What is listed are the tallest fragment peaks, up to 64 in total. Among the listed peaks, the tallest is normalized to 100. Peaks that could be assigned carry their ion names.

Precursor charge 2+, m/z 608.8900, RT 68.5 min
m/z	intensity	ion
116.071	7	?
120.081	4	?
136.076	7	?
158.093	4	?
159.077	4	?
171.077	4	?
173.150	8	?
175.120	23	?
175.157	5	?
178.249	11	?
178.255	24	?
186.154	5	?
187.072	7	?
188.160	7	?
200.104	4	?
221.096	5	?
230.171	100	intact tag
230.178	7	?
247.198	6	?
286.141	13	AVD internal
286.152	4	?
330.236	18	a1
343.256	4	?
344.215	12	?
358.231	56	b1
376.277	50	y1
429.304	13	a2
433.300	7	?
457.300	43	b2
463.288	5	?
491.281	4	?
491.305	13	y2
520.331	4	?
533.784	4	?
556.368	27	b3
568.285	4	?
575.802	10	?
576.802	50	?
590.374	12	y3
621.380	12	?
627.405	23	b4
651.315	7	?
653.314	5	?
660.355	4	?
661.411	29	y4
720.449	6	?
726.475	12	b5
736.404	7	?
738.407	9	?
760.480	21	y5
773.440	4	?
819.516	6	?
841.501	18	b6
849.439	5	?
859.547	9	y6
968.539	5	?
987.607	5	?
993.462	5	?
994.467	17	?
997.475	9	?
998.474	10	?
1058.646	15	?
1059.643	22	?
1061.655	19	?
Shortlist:
#1 (tmt)-QVVAVDK(tmt) | confident
Modifications: a TMT 6/10/11-plex tag on the N-terminus and a TMT 6/10/11-plex tag on K7; Elemental formula: C49[13C]8H99N11[15N]2O15; Calculated monoisotopic mass: 1215.7593 Da; Mass error: +5.1 ppm; Intensity explained: 52%; Bonds covered: 6 of 6; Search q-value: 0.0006

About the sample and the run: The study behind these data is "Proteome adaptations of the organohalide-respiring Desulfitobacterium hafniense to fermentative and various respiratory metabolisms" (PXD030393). This one is from Desulfitobacterium hafniense DCB-2. Sample details: strain: DCB-2; material: cells; extract: OFF-Gel peptide fraction; fraction: 06. For digestion, trypsin was used. Instrument and fragmentation method: Orbitrap Fusion Lumos, HCD.